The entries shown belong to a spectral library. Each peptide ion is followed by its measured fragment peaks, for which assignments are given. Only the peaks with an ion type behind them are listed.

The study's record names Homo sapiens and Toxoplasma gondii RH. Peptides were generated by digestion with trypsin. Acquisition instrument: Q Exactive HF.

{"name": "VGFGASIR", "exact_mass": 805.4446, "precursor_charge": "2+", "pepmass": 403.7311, "ions": [[120.081, 16, "immonium F"], [129.103, 10, "a2"], [173.129, 2, "int SI-CO"], [175.119, 18, "y1"], [177.103, 2, "int GF-CO"], [201.124, 4, "int SI"], [205.098, 1, "int GF"], [288.204, 8, "y2"], [358.209, 2, "y3-NH3"], [375.238, 4, "y3"], [446.272, 9, "y4"], [503.295, 51, "y5"], [650.365, 31, "y6"], [707.384, 100, "y7"]]}
Conf.: near certain